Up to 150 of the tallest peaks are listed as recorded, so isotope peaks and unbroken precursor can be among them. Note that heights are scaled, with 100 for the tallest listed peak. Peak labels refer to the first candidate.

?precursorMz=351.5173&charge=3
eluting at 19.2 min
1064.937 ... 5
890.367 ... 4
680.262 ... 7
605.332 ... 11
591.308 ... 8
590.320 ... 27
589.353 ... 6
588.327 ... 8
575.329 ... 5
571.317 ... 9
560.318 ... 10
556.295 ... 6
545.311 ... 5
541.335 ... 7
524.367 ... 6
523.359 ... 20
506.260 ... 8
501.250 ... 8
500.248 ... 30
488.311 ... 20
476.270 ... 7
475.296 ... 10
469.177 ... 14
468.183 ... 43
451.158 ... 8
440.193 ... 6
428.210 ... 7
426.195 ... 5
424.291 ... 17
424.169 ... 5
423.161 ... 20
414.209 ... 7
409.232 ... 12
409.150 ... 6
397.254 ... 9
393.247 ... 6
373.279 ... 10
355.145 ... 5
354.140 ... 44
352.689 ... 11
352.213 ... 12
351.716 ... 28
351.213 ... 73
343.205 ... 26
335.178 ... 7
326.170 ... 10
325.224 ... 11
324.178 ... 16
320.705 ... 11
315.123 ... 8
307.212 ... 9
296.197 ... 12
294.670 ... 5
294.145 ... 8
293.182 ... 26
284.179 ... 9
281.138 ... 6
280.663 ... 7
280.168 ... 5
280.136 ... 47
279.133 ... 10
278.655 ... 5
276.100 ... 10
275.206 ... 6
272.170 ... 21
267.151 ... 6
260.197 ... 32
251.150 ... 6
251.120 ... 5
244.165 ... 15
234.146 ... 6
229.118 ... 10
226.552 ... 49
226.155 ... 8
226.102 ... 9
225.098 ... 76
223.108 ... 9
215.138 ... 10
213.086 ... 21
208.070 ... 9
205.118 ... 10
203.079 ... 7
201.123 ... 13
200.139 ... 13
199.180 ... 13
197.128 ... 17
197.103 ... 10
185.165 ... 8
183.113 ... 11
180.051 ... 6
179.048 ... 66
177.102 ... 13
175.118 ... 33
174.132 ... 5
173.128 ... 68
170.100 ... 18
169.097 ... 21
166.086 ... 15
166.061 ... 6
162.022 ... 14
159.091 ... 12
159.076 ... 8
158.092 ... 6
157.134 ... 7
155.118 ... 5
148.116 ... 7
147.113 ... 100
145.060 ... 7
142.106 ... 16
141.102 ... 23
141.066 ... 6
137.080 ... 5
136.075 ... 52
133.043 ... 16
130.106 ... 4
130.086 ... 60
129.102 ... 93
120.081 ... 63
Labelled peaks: 129.102 y1-18, 130.086 y1-17, 130.106 y1-18 isotope, 147.113 y1, 148.116 y1 isotope, 197.103 a2, 225.098 b2, 226.102 b2 isotope, 260.197 y2, 284.179 y5-18^2+, 293.182 y5^2+, 326.170 internal PDI, 354.140 b3, 355.145 b3 isotope, 373.279 y3, 451.158 b4-17, 468.183 b4, 488.311 y4, 680.262 b6
Best candidate: SHENPDIIK
Certainty: high, 99%
Next best: none found
Monoisotopic mass: 1051.5298 Da
Share of listed intensity explained: 29%
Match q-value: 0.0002
Source protein: Hydrogenase, Fe-only (Ferpe_0292, H9UA90)
Precursor neutral mass: 1051.530 Da
Order taken from the database: S1-H2

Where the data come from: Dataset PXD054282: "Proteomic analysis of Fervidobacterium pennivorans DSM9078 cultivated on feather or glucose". Sample origin: Fervidobacterium pennivorans DSM 9078. The study asks which enzymes the thermophilic anaerobe Fervidobacterium pennivorans DSM 9078 uses to degrade chicken feather keratin. Cells were grown with feather or glucose as the sole carbon source, and both the cellular proteome and the exoproteome were analysed by label-free shotgun proteomics. Recorded for this sample: strain: DSM 9078; genome: CP003260. The peptides result from digestion with trypsin. Mass spectrometer used: Orbitrap Exploris 480.